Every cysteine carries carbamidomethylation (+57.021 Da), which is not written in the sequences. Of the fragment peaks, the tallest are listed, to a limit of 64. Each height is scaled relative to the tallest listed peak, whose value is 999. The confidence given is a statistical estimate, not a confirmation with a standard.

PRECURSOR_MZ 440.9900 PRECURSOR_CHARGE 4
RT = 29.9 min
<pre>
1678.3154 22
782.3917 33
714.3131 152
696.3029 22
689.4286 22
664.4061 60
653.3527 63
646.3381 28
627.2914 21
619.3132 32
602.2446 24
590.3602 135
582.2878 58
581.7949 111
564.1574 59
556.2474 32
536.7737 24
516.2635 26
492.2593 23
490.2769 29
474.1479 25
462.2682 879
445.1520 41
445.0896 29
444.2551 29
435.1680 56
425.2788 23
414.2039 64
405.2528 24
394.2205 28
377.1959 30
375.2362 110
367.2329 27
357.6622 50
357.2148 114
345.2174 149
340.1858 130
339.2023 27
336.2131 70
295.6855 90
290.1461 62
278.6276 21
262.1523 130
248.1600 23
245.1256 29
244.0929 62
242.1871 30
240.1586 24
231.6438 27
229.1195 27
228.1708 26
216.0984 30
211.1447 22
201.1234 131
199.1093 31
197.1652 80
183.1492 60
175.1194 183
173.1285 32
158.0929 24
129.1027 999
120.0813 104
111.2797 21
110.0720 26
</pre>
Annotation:
mz,ion
175.1194,y1 +R
262.1523,y2 +S
375.2362,y3 +L
462.2682,y4 +S
590.3602,y5 +K
295.6855,y5²⁺
689.4286,y6 +V
345.2174,y6²⁺
582.2878,y10²⁺
646.3381,y11²⁺ +K
242.1871,b2 +KL
357.2148,b3 +D
158.0929,y1-NH3
245.1256,y2-NH3
444.2551,y4-H2O
336.2131,y6-H2O²⁺
394.2205,y7-NH3²⁺
339.2023,b3-H2O
340.1858,b3-NH3
173.1285,internal SL-CO
201.1234,internal SL
228.1708,internal VK
229.1195,internal LD
Best candidate: KLDIKN(+0.98)EDDVKSLSR
Probability correct: 99%
Other candidates: n/a
Molecular formula: C74H129N21O28
Theoretical neutral mass: 1759.9316 Da
Error: -0.4 ppm
Share of listed intensity explained: 48%
Cleavages seen: 10 of 14
From protein: Induced myeloid leukemia cell differentiation protein Mcl-1 (MCL1, Q07820)
Protein positions: 234-248
Species: Homo sapiens
Observed mass: 1759.931 Da

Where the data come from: The sample was sourced from Homo sapiens. Digestion of the proteins employed trypsin. The fragments were produced by HCD.